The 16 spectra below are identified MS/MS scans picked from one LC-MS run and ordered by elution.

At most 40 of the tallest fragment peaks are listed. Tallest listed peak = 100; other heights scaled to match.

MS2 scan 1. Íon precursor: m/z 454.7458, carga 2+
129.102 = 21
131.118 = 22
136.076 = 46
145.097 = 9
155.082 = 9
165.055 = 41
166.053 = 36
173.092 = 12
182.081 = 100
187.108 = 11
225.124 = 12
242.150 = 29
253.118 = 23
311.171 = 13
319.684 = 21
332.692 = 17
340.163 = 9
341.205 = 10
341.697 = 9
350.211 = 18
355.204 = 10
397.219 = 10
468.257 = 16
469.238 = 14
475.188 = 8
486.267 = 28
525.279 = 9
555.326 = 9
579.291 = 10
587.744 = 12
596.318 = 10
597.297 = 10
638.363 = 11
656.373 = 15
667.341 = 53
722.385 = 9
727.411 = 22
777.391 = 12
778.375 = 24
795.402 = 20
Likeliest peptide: LQKGQTAY (99%)
Mods: none
Explained intensity: 56%
Bond coverage: 5 of 7
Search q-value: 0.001
Measured neutral mass: 907.477 Da
Ion assignments: 136.076 -> immonium Y, 145.097 -> internal TA-CO, 155.082 -> internal TA-H2O, 173.092 -> internal TA, 182.081 -> y1, 225.124 -> b2-NH3, 242.150 -> b2, 253.118 -> y2, 319.684 -> b6-H2O++, 355.204 -> b7-H2O++, 555.326 -> b5, 638.363 -> b6-H2O, 656.373 -> b6, 667.341 -> y6, 727.411 -> b7, 777.391 -> y7-H2O, 778.375 -> y7-NH3, 795.402 -> y7

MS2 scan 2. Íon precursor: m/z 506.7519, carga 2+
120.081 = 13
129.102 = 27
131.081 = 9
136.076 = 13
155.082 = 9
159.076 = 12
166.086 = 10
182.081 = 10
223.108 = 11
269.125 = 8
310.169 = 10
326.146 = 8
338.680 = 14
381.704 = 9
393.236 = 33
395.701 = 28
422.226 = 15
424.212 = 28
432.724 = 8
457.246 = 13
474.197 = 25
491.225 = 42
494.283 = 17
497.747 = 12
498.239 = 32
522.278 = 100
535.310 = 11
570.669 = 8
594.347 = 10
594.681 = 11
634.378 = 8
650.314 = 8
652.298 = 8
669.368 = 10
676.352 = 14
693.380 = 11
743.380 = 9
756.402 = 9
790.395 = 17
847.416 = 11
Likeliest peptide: RVHEPGNGF (99%)
Mods: none
Explained intensity: 67%
Bond coverage: 6 of 8
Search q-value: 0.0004
Measured neutral mass: 1011.489 Da
Ion assignments: 120.081 -> immonium F, 155.082 -> internal PG, 166.086 -> y1, 223.108 -> y2, 269.125 -> internal PGN, 310.169 -> b5++, 326.146 -> internal PGNG, 338.680 -> b6++, 393.236 -> b3, 395.701 -> b7++, 424.212 -> b8++, 474.197 -> y5-NH3, 491.225 -> y5, 494.283 -> a4, 497.747 -> p-H2O++, 498.239 -> p-NH3++, 522.278 -> b4, 676.352 -> b6, 790.395 -> b7, 847.416 -> b8

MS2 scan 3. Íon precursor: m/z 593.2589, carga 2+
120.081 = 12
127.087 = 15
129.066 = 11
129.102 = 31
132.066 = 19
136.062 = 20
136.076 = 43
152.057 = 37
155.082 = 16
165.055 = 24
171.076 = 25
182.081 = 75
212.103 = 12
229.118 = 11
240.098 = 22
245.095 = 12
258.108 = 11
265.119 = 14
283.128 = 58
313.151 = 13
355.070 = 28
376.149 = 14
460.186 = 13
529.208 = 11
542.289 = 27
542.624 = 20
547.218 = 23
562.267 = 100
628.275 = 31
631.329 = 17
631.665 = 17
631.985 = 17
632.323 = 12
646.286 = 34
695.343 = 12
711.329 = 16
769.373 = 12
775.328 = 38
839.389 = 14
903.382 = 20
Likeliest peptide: M[+15.9949]PSQSVEQTY (99%)
Mods: oxidation on M1
Explained intensity: 44%
Bond coverage: 7 of 9
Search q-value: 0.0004
Measured neutral mass: 1184.503 Da
Ion assignments: 136.076 -> immonium Y, 182.081 -> y1, 245.095 -> b2, 265.119 -> y2-H2O, 283.128 -> y2, 313.151 -> internal PSQ, 460.186 -> b4, 529.208 -> b5-H2O, 547.218 -> b5, 628.275 -> b6-H2O, 646.286 -> b6, 711.329 -> b7-CH4SO, 775.328 -> b7, 839.389 -> b8-CH4SO, 903.382 -> b8

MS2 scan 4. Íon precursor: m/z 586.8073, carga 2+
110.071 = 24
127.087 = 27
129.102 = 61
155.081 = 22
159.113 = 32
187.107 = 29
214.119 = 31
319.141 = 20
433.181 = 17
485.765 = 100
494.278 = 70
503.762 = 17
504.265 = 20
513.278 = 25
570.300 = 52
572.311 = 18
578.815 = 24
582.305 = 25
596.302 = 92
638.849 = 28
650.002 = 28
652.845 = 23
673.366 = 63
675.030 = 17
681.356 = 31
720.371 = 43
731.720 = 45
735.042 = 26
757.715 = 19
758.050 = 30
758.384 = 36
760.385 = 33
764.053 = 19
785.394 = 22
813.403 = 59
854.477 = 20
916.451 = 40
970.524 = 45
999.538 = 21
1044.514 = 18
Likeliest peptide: KQLDAAINHY (90%)
Mods: none
Explained intensity: 10%
Bond coverage: 4 of 9
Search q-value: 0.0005
Measured neutral mass: 1171.600 Da
Ion assignments: 110.071 -> immonium H, 319.141 -> y2, 433.181 -> y3, 854.477 -> b8, 916.451 -> y8, 1044.514 -> y9

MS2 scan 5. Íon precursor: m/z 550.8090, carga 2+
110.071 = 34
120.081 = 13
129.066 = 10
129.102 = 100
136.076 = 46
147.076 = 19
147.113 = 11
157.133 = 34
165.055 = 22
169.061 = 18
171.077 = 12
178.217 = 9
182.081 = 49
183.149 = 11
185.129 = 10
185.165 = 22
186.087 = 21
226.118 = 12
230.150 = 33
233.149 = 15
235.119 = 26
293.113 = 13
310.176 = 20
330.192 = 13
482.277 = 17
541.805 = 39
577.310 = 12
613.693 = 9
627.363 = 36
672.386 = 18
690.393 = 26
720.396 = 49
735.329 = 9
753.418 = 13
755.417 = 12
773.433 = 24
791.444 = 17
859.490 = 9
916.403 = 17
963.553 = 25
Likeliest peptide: HPLGTAITKY (99%)
Mods: none
Explained intensity: 50%
Bond coverage: 7 of 9
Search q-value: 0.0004
Measured neutral mass: 1099.603 Da
Ion assignments: 110.071 -> immonium H, 136.076 -> immonium Y, 157.133 -> internal AI-CO, 182.081 -> y1, 185.129 -> internal AI, 230.150 -> internal TK, 235.119 -> b2, 310.176 -> y2, 330.192 -> b3-H2O, 482.277 -> y9++, 541.805 -> p-H2O++, 577.310 -> b6, 672.386 -> b7-H2O, 690.393 -> b7, 753.418 -> y7, 773.433 -> b8-H2O, 791.444 -> b8, 963.553 -> y9

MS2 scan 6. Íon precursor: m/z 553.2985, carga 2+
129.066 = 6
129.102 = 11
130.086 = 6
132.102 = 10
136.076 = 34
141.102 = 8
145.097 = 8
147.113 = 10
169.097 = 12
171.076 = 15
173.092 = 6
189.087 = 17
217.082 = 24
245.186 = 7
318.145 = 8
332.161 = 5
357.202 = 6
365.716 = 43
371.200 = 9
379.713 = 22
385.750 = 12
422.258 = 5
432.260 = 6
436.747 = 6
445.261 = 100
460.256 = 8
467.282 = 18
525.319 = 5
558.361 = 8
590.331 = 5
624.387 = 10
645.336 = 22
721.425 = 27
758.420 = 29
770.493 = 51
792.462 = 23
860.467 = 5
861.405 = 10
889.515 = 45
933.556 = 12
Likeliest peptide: TDPAYKGQIL (99%)
Mods: none
Explained intensity: 54%
Bond coverage: 6 of 9
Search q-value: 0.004
Measured neutral mass: 1104.582 Da
Ion assignments: 132.102 -> y1, 136.076 -> immonium Y, 141.102 -> internal PA-CO, 169.097 -> internal PA, 189.087 -> a2, 217.082 -> b2, 245.186 -> y2, 332.161 -> internal PAY, 436.747 -> y8-NH3++, 445.261 -> y8++, 460.256 -> internal PAYK, 558.361 -> y5, 645.336 -> internal PAYKGQ, 721.425 -> y6, 792.462 -> y7, 861.405 -> b8, 889.515 -> y8
Probable second peptide in the scan: ATYPKIWVK (2+), giving 147.113 -> y1, 173.092 -> b2, 432.260 -> y3, 770.493 -> y6, 860.467 -> b7, 933.556 -> y7

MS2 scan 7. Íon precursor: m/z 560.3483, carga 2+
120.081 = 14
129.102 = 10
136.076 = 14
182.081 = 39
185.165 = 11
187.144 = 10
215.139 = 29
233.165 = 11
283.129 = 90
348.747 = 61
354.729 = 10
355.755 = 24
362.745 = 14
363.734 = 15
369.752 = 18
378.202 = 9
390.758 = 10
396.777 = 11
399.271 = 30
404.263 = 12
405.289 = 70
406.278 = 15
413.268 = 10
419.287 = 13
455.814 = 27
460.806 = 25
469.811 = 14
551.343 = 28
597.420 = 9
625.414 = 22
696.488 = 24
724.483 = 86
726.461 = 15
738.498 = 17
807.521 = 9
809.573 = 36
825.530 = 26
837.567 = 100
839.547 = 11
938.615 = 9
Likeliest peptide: RLKNLVLTY (99%)
Mods: none
Explained intensity: 57%
Bond coverage: 4 of 8
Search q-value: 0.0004
Measured neutral mass: 1118.682 Da
Ion assignments: 136.076 -> immonium Y, 182.081 -> y1, 187.144 -> internal LT-CO, 215.139 -> internal LT, 283.129 -> y2, 362.745 -> b6++, 378.202 -> y3-H2O, 419.287 -> b7++, 460.806 -> b8-H2O++, 469.811 -> b8++, 551.343 -> p-H2O++, 597.420 -> a5, 625.414 -> b5, 696.488 -> a6, 724.483 -> b6, 809.573 -> a7, 837.567 -> b7, 938.615 -> b8

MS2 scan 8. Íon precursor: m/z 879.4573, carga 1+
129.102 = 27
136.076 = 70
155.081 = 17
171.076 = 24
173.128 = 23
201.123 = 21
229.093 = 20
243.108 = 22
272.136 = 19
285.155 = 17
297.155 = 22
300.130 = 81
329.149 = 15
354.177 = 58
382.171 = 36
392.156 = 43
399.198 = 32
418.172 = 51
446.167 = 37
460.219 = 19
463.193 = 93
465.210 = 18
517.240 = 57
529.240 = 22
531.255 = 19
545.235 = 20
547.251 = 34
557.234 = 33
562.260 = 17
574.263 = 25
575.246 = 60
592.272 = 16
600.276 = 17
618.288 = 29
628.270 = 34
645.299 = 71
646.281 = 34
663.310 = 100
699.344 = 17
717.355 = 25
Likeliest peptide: SLYGGNAVV (90%)
Mods: none
Explained intensity: 45%
Bond coverage: 3 of 8
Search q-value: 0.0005
Measured neutral mass: 878.450 Da
Ion assignments: 136.076 -> immonium Y, 173.128 -> a2, 201.123 -> b2, 229.093 -> internal GGN, 243.108 -> internal GNA, 285.155 -> internal NAV, 300.130 -> internal GGNA, 392.156 -> internal YGGN, 460.219 -> b5-H2O, 574.263 -> b6-H2O, 575.246 -> b6-NH3, 592.272 -> b6, 645.299 -> b7-H2O, 646.281 -> b7-NH3, 663.310 -> b7

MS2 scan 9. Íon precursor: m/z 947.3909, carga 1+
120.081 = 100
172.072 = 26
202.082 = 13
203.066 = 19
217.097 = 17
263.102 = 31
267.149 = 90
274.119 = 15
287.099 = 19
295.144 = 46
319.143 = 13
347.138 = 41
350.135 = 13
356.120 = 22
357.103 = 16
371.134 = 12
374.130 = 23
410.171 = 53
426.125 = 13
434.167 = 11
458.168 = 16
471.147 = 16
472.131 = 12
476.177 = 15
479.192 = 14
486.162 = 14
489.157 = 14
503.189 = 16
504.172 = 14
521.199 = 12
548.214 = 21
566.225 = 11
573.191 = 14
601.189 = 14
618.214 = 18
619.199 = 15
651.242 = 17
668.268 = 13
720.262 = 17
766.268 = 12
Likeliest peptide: FFDSNGNF (90%)
Mods: none
Explained intensity: 54%
Bond coverage: 3 of 7
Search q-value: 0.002
Measured neutral mass: 946.384 Da
Ion assignments: 120.081 -> immonium F, 172.072 -> internal NG, 202.082 -> internal SN, 203.066 -> internal DS, 263.102 -> internal FD, 267.149 -> a2, 295.144 -> b2, 350.135 -> internal FDS, 374.130 -> internal DSNG, 410.171 -> b3, 434.167 -> y4-NH3, 479.192 -> b4-H2O, 521.199 -> y5-NH3, 651.242 -> b6-NH3, 668.268 -> b6

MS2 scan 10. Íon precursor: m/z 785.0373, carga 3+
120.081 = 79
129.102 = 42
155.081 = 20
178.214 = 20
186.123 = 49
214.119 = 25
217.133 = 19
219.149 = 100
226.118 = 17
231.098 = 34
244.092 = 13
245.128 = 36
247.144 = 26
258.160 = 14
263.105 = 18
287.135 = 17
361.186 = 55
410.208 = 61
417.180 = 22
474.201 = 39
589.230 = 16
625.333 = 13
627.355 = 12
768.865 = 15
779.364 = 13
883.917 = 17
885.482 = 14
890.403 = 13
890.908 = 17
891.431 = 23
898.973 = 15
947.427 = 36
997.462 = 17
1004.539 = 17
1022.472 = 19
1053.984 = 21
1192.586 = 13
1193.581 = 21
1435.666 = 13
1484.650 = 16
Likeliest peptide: FVNVNDQTNEGIMHESKPFF (99%)
Mods: none
Explained intensity: 63%
Bond coverage: 11 of 19
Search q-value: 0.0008
Measured neutral mass: 2352.090 Da
Ion assignments: 120.081 -> immonium F, 186.123 -> internal VN-CO, 214.119 -> internal VN, 217.133 -> internal PF-CO, 219.149 -> a2, 244.092 -> internal DQ, 245.128 -> internal PF, 247.144 -> b2, 361.186 -> b3, 410.208 -> y3, 625.333 -> y5, 768.865 -> y13++, 779.364 -> p-NH3+++, 890.403 -> y15++, 890.908 -> y15++ isotope, 891.431 -> y7, 947.427 -> y16++, 1022.472 -> y8, 1053.984 -> y18++, 1192.586 -> y10, 1435.666 -> y12

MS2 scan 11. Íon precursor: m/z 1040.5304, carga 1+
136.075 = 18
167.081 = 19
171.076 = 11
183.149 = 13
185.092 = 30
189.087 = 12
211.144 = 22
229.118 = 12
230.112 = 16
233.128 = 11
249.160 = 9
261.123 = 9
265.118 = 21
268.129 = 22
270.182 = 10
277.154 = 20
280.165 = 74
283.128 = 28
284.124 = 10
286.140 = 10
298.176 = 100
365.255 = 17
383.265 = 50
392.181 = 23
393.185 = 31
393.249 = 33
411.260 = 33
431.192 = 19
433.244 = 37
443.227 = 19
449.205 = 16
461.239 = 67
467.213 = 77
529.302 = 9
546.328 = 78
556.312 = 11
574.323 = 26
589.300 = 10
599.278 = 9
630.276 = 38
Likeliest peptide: LPSIYPSTY (99%)
Mods: none
Explained intensity: 62%
Bond coverage: 5 of 8
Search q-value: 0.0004
Measured neutral mass: 1039.523 Da
Ion assignments: 136.075 -> immonium Y, 183.149 -> a2, 211.144 -> b2, 265.118 -> y2-H2O, 268.129 -> internal PST-H2O, 270.182 -> a3, 283.128 -> y2, 286.140 -> internal PST, 298.176 -> b3, 383.265 -> a4, 393.249 -> b4-H2O, 411.260 -> b4, 449.205 -> y4-H2O, 461.239 -> internal PSIY, 467.213 -> y4, 546.328 -> a5, 556.312 -> b5-H2O, 574.323 -> b5, 630.276 -> y5

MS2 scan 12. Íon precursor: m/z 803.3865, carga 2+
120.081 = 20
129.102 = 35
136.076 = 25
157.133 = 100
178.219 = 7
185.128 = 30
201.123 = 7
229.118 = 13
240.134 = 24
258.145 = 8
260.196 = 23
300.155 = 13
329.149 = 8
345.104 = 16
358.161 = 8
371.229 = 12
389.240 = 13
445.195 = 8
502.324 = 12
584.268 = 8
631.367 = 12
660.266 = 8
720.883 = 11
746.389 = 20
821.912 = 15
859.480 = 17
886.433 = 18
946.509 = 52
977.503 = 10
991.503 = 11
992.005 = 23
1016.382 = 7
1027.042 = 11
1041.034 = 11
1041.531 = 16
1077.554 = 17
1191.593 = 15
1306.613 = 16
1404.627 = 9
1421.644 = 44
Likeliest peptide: AIDDNMSLDEIEKL (99%)
Mods: none
Explained intensity: 68%
Bond coverage: 11 of 13
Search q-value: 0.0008
Measured neutral mass: 1604.758 Da
Ion assignments: 157.133 -> a2, 185.128 -> b2, 201.123 -> internal SL, 229.118 -> internal ID, 240.134 -> internal EK-H2O, 258.145 -> internal EK, 260.196 -> y2, 300.155 -> b3, 345.104 -> internal DDN, 358.161 -> internal LDE, 371.229 -> y3-H2O, 389.240 -> y3, 445.195 -> internal SLDE, 502.324 -> y4, 631.367 -> y5, 660.266 -> b6, 746.389 -> y6, 859.480 -> y7, 946.509 -> y8, 1077.554 -> y9, 1191.593 -> y10, 1306.613 -> y11, 1404.627 -> y12-NH3, 1421.644 -> y12

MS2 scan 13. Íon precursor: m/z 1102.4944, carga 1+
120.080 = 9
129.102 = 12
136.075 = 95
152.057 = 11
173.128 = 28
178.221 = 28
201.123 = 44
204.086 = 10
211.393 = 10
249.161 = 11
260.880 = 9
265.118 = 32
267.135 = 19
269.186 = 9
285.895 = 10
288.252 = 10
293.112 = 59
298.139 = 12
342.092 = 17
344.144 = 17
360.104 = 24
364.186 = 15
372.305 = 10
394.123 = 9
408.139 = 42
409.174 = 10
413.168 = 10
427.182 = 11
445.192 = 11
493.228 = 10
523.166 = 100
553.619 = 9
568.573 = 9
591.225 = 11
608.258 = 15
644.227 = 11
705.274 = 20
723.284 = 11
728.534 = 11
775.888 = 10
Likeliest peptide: SLYEDDITF (99%)
Mods: none
Explained intensity: 59%
Bond coverage: 6 of 8
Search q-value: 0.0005
Measured neutral mass: 1101.487 Da
Ion assignments: 120.080 -> immonium F, 136.075 -> immonium Y, 173.128 -> a2, 201.123 -> b2, 267.135 -> y2, 342.092 -> internal EDD-H2O, 344.144 -> internal DDI, 360.104 -> internal EDD, 364.186 -> b3, 408.139 -> internal YED, 445.192 -> internal DDIT, 493.228 -> b4, 523.166 -> internal YEDD, 608.258 -> b5, 705.274 -> b6-H2O, 723.284 -> b6

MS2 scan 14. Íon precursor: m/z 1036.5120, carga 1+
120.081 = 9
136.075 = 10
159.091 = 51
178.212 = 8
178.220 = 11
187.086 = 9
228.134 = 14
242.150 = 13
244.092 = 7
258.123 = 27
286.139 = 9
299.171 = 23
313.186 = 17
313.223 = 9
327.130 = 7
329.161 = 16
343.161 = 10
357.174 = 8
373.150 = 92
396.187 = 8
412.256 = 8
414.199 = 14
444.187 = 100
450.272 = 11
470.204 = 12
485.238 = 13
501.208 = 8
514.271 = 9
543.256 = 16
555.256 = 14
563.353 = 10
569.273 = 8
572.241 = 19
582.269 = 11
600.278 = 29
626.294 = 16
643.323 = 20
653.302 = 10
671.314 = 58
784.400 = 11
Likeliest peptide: DAWAVGAIAY (99%)
Mods: none
Explained intensity: 69%
Bond coverage: 6 of 9
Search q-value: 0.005
Measured neutral mass: 1035.505 Da
Ion assignments: 136.075 -> immonium Y, 159.091 -> immonium W, 228.134 -> internal AVG, 242.150 -> internal GAI, 258.123 -> internal AW, 299.171 -> internal AVGA, 313.186 -> internal GAIA, 329.161 -> internal AWA, 373.150 -> b3, 444.187 -> b4, 543.256 -> b5, 582.269 -> b6-H2O, 600.278 -> b6, 643.323 -> a7, 653.302 -> b7-H2O, 671.314 -> b7, 784.400 -> b8

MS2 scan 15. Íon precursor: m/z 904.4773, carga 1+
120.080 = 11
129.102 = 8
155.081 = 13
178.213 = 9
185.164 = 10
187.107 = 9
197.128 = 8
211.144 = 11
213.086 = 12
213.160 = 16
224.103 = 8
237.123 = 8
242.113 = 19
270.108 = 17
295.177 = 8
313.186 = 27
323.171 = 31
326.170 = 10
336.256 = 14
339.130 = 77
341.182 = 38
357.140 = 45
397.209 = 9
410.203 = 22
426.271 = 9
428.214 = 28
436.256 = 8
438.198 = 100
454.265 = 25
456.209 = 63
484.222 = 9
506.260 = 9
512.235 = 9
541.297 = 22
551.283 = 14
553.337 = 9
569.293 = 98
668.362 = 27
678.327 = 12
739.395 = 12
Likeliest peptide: DPGSVIVAF (99%)
Mods: none
Explained intensity: 75%
Bond coverage: 7 of 8
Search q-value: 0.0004
Measured neutral mass: 903.470 Da
Ion assignments: 120.080 -> immonium F, 155.081 -> internal PG, 185.164 -> internal VI-CO, 187.107 -> internal SV, 213.086 -> b2, 213.160 -> internal VI, 237.123 -> y2, 242.113 -> a3, 270.108 -> b3, 339.130 -> b4-H2O, 341.182 -> internal PGSV, 357.140 -> b4, 428.214 -> a5, 438.198 -> b5-H2O, 454.265 -> internal PGSVI, 456.209 -> b5, 541.297 -> a6, 551.283 -> b6-H2O, 553.337 -> internal PGSVIV, 569.293 -> b6, 668.362 -> b7, 739.395 -> b8

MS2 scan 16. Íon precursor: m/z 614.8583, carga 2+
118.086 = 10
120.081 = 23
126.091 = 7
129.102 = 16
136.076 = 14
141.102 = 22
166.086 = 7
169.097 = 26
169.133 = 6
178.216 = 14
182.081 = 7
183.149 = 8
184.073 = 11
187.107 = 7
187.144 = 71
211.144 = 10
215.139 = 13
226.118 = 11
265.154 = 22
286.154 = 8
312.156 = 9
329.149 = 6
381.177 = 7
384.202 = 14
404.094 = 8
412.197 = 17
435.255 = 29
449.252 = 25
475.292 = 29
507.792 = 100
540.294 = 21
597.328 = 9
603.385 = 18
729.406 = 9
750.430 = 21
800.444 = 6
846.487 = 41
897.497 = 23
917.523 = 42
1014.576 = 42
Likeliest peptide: TLPAGWKPLFV (99%)
Mods: none
Explained intensity: 67%
Bond coverage: 7 of 10
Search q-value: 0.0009
Measured neutral mass: 1227.702 Da
Ion assignments: 118.086 -> y1, 120.081 -> immonium F, 141.102 -> internal PA-CO, 169.097 -> internal PA, 183.149 -> internal LP-CO, 187.144 -> a2, 211.144 -> internal LP, 215.139 -> b2, 226.118 -> internal PAG, 265.154 -> y2, 412.197 -> internal PAGW, 475.292 -> y4, 507.792 -> y9++, 540.294 -> internal PAGWK, 603.385 -> y5, 846.487 -> y7, 917.523 -> y8, 1014.576 -> y9

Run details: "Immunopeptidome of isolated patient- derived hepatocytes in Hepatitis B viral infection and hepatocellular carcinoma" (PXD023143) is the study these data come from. This sample is of Homo sapiens origin. Conditions of this sample: extract: HLA-I bound peptides (immunoprecipitation). Proteolytic digestion was not part of the sample preparation. Instrument: Orbitrap Fusion Lumos, HCD.